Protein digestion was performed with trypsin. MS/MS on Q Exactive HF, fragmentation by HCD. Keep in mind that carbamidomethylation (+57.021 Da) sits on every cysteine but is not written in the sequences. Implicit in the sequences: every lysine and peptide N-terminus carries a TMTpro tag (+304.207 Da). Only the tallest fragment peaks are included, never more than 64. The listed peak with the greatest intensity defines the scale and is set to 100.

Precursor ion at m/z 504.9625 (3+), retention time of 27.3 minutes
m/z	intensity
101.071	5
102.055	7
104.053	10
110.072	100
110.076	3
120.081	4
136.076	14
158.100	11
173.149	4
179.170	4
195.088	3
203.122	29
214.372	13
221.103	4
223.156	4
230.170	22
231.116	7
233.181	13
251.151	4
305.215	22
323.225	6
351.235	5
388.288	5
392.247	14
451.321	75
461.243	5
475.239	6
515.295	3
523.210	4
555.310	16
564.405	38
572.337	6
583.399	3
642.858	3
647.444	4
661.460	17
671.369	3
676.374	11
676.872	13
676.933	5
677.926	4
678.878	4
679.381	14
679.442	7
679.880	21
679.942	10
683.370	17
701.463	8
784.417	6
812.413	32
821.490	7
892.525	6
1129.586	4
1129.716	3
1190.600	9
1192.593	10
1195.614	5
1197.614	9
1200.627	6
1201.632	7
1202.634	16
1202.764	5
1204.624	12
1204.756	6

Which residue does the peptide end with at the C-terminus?
Lysine, K.

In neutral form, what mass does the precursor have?
The expression (m/z − 1.00728) × 3 evaluates to 1511.866 Da.

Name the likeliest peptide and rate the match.
* SYQEHLK (prob. 0.98)

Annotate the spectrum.
101.071 immonium Q
102.055 immonium E
110.072 immonium H
136.076 immonium Y
223.156 int. HL-CO
251.151 int. HL
305.215 tag ion
351.235 y3(2+)
392.247 b1
451.321 y1
475.239 b5(2+)
555.310 b2
564.405 y2
683.370 b3
701.463 y3
784.417 a4
812.413 b4